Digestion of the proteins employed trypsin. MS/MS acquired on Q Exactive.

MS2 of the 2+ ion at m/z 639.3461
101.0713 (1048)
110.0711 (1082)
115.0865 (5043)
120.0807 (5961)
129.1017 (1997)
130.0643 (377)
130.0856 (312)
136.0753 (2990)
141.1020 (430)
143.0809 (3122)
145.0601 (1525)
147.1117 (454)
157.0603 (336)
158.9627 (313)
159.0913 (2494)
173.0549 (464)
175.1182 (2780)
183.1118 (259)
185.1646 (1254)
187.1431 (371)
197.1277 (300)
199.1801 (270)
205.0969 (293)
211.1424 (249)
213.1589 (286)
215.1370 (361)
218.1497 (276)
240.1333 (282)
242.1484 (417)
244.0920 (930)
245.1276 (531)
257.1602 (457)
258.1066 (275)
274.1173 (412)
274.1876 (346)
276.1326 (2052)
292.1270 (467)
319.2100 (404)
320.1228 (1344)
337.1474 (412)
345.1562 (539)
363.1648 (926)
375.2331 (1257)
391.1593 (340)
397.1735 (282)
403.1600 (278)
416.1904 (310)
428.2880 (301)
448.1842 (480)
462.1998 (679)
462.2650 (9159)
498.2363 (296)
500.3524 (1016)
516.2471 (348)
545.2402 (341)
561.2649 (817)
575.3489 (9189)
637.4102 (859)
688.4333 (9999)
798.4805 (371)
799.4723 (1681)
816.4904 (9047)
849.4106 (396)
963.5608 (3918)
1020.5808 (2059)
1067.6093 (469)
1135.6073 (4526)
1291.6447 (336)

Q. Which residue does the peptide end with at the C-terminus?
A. R = arginine.

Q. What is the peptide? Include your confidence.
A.
  AAN[Deamidated]GFQLISTVR [0.99]

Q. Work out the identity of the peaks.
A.
mz,ion
175.1182,y1
274.1876,y2
375.2331,y3
462.2650,y4
575.3489,y5
688.4333,y6
816.4904,y7
963.5608,y8
1020.5808,y9
1135.6073,y10
143.0809,b2
258.1066,b3
462.1998,b5
257.1602,y2-NH3
798.4805,y7-H2O
115.0865,a2
145.0601,internal N[Deamidated]G-CO
173.0549,internal N[Deamidated]G
205.0969,internal GF
242.1484,internal QL
244.0920,internal AN[Deamidated]G
276.1326,internal FQ
320.1228,internal N[Deamidated]GF
391.1593,internal AN[Deamidated]GF
448.1842,internal N[Deamidated]GFQ
101.0713,Imm-Q
120.0807,Imm-F

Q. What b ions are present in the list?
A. b2, b3 and b5.